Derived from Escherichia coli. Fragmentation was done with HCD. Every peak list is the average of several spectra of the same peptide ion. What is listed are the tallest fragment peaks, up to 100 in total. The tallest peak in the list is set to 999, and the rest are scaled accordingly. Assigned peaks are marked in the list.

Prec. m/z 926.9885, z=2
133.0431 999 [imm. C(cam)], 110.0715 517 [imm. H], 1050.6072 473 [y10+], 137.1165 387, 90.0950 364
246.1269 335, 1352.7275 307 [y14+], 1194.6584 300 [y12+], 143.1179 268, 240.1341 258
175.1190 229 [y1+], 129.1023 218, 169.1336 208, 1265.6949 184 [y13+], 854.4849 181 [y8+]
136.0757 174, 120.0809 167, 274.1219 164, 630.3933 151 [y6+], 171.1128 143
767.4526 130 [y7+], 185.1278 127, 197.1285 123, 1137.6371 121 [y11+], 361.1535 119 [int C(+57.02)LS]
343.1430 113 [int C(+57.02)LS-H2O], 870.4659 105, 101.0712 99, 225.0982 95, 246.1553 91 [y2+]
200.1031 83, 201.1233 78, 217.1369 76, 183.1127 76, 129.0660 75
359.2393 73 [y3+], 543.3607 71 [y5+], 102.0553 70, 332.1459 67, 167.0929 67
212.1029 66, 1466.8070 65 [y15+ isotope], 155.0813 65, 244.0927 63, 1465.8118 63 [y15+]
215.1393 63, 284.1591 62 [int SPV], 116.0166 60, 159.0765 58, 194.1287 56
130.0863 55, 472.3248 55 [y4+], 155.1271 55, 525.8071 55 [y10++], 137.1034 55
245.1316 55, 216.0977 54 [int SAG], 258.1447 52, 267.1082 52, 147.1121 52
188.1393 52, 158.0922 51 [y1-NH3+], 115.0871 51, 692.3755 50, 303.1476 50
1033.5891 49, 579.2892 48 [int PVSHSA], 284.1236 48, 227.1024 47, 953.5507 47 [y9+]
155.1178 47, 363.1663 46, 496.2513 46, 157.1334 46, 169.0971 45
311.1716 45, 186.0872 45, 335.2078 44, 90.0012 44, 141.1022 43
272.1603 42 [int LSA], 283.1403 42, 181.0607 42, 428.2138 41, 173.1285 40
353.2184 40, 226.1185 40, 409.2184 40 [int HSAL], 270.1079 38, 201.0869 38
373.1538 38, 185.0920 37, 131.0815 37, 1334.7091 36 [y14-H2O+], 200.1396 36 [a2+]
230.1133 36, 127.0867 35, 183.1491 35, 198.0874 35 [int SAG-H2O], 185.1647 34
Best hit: (+57.02)-GIC(+57.02)LSAGSPVSHSALIAR, probability 0.99
PTMs: carbamidomethylation on the N-terminus and carbamidomethylation on C3
Monoisotopic mass: 1851.9625 Da
Explained intensity: 44%
Bonds covered: 15 of 17
From protein: PEP-dependent dihydroxyacetone kinase, phosphoryl donor subunit DhaM (dhaM, P37349)
Protein positions: 419-436
Organism: Escherichia coli
Residues the ladder does not order: G1-C3